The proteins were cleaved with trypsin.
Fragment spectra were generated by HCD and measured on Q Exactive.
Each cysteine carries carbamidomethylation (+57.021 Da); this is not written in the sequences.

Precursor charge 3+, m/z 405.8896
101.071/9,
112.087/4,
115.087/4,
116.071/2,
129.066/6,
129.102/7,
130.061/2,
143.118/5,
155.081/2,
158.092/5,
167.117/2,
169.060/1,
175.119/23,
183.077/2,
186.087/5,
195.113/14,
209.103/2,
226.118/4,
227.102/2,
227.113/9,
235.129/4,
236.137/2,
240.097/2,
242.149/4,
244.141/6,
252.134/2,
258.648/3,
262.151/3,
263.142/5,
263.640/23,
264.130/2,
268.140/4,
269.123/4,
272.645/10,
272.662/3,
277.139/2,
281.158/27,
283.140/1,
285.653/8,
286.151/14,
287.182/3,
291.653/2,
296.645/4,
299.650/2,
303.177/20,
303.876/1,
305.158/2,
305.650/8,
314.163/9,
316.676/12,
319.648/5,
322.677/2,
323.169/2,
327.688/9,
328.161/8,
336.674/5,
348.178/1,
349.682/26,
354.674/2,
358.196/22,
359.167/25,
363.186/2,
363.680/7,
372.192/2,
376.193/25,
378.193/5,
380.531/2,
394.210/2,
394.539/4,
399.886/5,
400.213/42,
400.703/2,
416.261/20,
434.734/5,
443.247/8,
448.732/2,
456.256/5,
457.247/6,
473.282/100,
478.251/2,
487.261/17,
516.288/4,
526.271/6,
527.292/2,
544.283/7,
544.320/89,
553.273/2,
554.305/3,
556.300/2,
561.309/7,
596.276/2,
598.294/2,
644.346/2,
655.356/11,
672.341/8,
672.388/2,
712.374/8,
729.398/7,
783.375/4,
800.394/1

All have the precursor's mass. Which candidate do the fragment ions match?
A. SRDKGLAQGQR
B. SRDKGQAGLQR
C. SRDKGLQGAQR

B: SRDKGQAGLQR.

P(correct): 0.99
Annotated peaks: 101.071 = Q immonium, 112.087 = R-NH3 immonium, 129.066 = int(AG), 158.092 = y1-NH3, 175.119 = y1, 186.087 = int(GQ), 227.113 = b2-NH3, 235.129 = b4-H2O^2+, 242.149 = int(LQ), 244.141 = b2, 263.640 = b5-H2O^2+, 264.130 = b5-NH3^2+, 272.645 = b5^2+, 272.662 = y5^2+, 286.151 = y2-NH3, 303.177 = y2, 328.161 = b6-NH3^2+, 336.674 = b6^2+, 359.167 = b3, 363.186 = b7-H2O^2+, 363.680 = b7-NH3^2+, 372.192 = b7^2+, 399.886 = precursor-H2O^3+, 400.213 = precursor-NH3^3+, 400.703 = b8^2+, 416.261 = y3, 448.732 = b9-NH3^2+, 456.256 = y4-NH3, 457.247 = b9^2+, 473.282 = y4, 478.251 = y9-NH3^2+, 487.261 = b4, 516.288 = a5, 526.271 = b5-H2O, 527.292 = y5-NH3, 544.283 = b5, 544.320 = y5, 556.300 = y10-NH3^2+, 644.346 = a6, 655.356 = y6-NH3, 672.341 = b6, 712.374 = y7-NH3, 729.398 = y7, 783.375 = b8-NH3, 800.394 = b8